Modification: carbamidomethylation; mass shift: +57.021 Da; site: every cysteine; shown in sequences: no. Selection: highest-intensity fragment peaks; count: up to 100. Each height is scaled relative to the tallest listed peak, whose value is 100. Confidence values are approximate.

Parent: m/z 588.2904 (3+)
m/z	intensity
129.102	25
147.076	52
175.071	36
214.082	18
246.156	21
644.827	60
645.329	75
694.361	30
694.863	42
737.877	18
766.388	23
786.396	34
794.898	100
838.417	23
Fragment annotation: 246.156 -> y2 +AR, 644.827 -> y11^2, 694.361 -> y12^2 +V, 737.877 -> y13^2 +S, 766.388 -> y14^2 +G, 794.898 -> y15^2 +G, 838.417 -> y16^2 +S, 175.071 -> b2 +SS, 214.082 -> b3-18, 147.076 -> a2, 645.329 -> y11^2+i, 694.863 -> y12^2+i
Leading candidate: SSGGSVSEDRIEALEAR (prob. 0.90)
Mods: none
Formula: C70H119N23O30
Calculated mass: 1761.8493 Da
Error: +0.0 ppm
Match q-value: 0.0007
Stretches of unproven order: S7-E15, A16-R17

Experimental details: Conditions of this sample: material: biological traces on historical clothing; extract: SDS-PAGE single band, trypsin digest. Protein cleavage by trypsin. Mass spectrometer used: Orbitrap Astral.